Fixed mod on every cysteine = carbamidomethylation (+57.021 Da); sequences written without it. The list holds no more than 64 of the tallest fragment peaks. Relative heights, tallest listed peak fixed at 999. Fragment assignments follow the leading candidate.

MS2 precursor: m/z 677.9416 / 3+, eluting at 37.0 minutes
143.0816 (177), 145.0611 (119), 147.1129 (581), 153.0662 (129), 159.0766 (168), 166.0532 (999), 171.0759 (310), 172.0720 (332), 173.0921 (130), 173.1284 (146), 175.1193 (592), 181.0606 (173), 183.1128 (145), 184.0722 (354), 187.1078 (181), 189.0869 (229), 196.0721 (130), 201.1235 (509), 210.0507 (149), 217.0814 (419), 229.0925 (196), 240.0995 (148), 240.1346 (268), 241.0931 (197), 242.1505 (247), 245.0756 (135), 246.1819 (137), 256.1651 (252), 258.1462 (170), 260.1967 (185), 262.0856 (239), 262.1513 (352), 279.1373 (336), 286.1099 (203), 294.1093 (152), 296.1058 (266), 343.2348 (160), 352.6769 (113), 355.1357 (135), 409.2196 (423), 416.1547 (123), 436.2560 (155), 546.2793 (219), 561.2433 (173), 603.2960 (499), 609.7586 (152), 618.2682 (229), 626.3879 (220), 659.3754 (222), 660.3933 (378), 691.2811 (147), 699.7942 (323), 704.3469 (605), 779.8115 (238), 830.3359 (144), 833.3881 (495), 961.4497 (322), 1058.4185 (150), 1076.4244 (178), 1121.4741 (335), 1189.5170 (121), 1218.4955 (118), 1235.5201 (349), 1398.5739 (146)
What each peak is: {"175.1193": "y1 +R", "262.1513": "y2 +S", "409.2196": "y3 +F", "546.2793": "y4 +H", "603.2960": "y5 +G", "704.3469": "y6 +T", "352.6769": "y6++", "833.3881": "y7 +E", "961.4497": "y8 +Q", "1121.4741": "y9 +C", "561.2433": "y9++", "1235.5201": "y10 +N", "618.2682": "y10++", "1398.5739": "y11 +Y", "699.7942": "y11++", "779.8115": "y12++ +C", "830.3359": "y13++ +T", "172.0720": "b3 +GGG", "229.0925": "b4 +G", "286.1099": "b5 +G", "1218.4955": "y10-NH3", "609.7586": "y10-NH3++", "691.2811": "y11-NH3++", "355.1357": "b6-H2O", "145.0611": "GS internal", "159.0766": "TG internal", "171.0759": "ST-H2O internal", "189.0869": "ST internal", "262.0856": "TC internal"}
Match: GGGGGSTCYNCQETGHFSR
Match confidence: 0.99
PTMs: only the fixed ones
Molecular formula: C80H118N28O31S2
Monoisotopic mass: 2030.7959 Da
Matched intensity: 48%
Cleavages seen: 16 of 18
From protein: CCHC-type domain-containing protein (CELE_K08D12.3, Q966I7)
Protein positions: 30-48
Taxon: Caenorhabditis elegans

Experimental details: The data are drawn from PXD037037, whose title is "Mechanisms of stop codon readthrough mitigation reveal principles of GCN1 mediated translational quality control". The study covers Caenorhabditis elegans and Homo sapiens. The proteins were cleaved with trypsin. Which instrument and fragmentation? Q Exactive HF and HCD.